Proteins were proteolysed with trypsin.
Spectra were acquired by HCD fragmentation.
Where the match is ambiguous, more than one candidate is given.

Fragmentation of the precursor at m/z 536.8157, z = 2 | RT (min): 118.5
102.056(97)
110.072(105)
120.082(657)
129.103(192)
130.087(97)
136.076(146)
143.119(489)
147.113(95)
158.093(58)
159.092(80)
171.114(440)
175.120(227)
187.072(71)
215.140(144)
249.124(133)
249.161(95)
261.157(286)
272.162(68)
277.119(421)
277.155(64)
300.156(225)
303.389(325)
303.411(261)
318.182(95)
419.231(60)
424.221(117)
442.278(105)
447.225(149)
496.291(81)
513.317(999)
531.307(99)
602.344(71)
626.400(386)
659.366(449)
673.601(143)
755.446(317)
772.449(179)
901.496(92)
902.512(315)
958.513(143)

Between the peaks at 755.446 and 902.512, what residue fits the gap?
The distance between the peaks is 147.066, which fits the residue mass of phenylalanine (F), 147.068.

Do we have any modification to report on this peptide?
Nope.

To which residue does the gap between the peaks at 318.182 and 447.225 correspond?
The spacing of 129.043 matches glutamate (E), whose residue mass is 129.043.

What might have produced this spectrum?
GIFEIPLQR
Estimated probability: 99%
Alternatives: none close

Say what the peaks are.
Imm-E at 102.056; Imm-F at 120.082; a2 at 143.119; y1-NH3 at 158.093; b2 at 171.114; y1 at 175.120; int(FE-CO) at 249.124; int(FE) at 277.119; b3 at 318.182; a4 at 419.231; b4 at 447.225; y4-NH3 at 496.291; y4 at 513.317; y5 at 626.400; y6 at 755.446; y7 at 902.512